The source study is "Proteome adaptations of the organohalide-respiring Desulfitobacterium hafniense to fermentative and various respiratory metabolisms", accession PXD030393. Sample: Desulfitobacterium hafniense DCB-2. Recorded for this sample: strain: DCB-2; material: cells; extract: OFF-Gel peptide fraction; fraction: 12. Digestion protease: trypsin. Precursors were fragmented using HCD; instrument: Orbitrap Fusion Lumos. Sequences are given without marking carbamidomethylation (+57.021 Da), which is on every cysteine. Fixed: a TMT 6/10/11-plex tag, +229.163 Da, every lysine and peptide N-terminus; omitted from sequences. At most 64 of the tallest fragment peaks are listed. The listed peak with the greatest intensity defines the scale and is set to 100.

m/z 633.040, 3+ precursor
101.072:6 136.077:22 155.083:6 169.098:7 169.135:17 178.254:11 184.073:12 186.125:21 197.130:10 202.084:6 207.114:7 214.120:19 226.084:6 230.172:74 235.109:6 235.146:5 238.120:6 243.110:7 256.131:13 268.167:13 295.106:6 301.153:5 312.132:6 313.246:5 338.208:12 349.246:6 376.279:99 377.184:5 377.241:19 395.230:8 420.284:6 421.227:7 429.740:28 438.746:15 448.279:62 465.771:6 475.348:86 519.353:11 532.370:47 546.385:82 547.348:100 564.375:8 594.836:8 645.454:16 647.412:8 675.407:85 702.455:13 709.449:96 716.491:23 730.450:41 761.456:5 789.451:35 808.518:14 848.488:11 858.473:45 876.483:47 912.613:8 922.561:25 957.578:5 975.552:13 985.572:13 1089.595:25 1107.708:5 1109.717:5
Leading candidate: FAVQNSVNVYAVK, probability 99%
Formula: C82[13C]8H143N19[15N]2O23
Theoretical neutral mass: 1896.0875 Da
Share of listed intensity explained: 74%
Cleavages seen: 12 of 12
Source protein: Penicillin-binding protein 1A (Dhaf_0235, B8G0N4)
Protein positions: 453-465
Measured neutral mass: 1896.098 Da
Residues whose order the peaks leave open: none
What each peak is: imm(Q) (101.072); imm(Y) (136.077); NS-H2O internal (184.073); VN-CO internal (186.125); NS internal (202.084); YA-CO internal (207.114); VN internal (214.120); tag ion (230.172); YA internal (235.109); QN internal (243.110); NSV internal (301.153); a1 (349.246); y1 (376.279); NVY internal (377.184); b1 (377.241); a2 (420.284); b2 (448.279); y2 (475.348); a3 (519.353); y3 (546.385); b3 (547.348); a4 (647.412); b4 (675.407); y4 (709.449); a5 (761.456); b5 (789.451); y5 (808.518); a6 (848.488); b6-H2O (858.473); b6 (876.483); y6 (922.561); b7 (975.552); b8 (1089.595)